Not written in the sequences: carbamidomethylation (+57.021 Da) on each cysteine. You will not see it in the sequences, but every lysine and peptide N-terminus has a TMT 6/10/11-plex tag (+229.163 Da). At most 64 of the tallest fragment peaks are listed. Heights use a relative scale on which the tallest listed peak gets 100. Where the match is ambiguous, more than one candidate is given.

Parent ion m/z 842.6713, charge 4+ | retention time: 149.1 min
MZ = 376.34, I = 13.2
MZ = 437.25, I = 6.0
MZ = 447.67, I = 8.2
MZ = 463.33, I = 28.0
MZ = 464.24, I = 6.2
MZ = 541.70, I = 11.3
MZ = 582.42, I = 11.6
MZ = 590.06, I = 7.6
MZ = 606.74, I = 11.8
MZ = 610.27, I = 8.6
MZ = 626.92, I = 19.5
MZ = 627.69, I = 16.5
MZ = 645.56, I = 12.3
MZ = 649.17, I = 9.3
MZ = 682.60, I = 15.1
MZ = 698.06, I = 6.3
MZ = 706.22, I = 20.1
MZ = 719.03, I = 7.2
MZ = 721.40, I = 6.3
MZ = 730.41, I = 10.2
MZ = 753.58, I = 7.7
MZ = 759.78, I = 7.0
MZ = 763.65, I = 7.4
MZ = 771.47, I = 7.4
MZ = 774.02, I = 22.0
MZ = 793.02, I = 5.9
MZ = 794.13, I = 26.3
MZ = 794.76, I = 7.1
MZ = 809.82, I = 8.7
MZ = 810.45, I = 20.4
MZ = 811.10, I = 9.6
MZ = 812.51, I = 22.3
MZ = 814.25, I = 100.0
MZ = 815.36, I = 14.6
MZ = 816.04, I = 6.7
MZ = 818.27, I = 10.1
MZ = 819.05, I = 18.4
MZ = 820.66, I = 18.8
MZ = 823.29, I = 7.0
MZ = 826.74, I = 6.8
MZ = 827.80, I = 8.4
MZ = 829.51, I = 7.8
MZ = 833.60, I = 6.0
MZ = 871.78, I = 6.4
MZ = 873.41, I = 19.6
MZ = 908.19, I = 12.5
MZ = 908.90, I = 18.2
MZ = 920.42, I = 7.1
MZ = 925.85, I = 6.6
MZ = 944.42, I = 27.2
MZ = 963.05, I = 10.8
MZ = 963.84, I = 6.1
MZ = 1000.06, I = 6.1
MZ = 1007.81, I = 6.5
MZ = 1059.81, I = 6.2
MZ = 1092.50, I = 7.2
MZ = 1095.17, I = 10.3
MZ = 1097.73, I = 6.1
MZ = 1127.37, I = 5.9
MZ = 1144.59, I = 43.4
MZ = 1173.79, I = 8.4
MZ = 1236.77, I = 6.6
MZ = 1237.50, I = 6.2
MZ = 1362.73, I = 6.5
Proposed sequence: TSLPQHVMEPPVGAAAAGTSGSS[Phospho]LDSFSK
ID confidence: about even, 55%
Other candidates: TSLPQHVMEPPVGAAAAGTSGS[Phospho]SLDSFSK - less likely, 20%; TSLPQHVMEPPVGAAAAGTSGSSLDS[Phospho]FSK - less likely, 10%; TSLPQHVMEPPVGAAAAGTS[Phospho]GSSLDSFSK - less likely, 10%
Observed mass: 3366.656 Da
Peaks accounted for (best match): y1 = 376.34, b6^2 = 447.67, y2 = 463.33, y2 13C = 464.24, y3 = 610.27, b9^2 = 626.92, y14-H3PO4^2 = 763.65, y5 or y14^2 = 812.51, precursor-H3PO4^4 = 818.27, b15^2 = 873.41, b16^2 = 908.90, b17^2 = 944.42, y7 = 1092.50, b21^2 = 1095.17, y9 = 1236.77

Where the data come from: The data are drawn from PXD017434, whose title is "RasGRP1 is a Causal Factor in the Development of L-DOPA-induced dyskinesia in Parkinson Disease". Organism of origin: Mus musculus. Experimental condition: material: striatum; treatment: L-DOPA; extract: phosphopeptide enrichment (Fe-NTA). Protein digestion was performed with trypsin. Spectra were recorded on Orbitrap Fusion using CID fragmentation. Fragment masses are of low resolution, good to about 0.5 m/z.